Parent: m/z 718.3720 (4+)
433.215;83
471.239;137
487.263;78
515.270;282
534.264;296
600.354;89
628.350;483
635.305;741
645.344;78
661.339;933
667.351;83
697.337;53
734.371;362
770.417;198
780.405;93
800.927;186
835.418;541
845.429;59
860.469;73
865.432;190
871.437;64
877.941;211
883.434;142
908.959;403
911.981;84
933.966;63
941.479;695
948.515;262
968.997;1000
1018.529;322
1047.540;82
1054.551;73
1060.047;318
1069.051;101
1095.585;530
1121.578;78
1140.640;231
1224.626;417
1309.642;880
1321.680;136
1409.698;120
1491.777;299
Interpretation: YTIHLPTDISEIRPGQDVTVTTDNGK
Chance of being right: 90%
Molecular formula: C124H200N34O44
Calculated mass: 2869.4458 Da
Bonds covered: 11 of 25
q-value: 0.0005
Annotation:
mz,ion
968.997,b17++
635.305,y6
941.479,b8
835.418,y8
628.350,b5
908.959,y17++
734.371,y7
1018.529,b18++
1060.047,b19-H2O++
515.270,b4
770.417,b13++
865.432,y16++
800.927,y15++
471.239,b8++
1069.051,b19++
600.354,a5
1054.551,b9

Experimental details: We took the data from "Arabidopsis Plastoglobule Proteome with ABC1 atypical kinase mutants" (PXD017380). The sample was taken from Arabidopsis thaliana. Conditions of this sample: strain: Col-0; time: 2.5 weeks growth; medium: soil, 16 hour photoperiod. Proteins were cut into peptides with trypsin. Analysis was carried out on Q Exactive.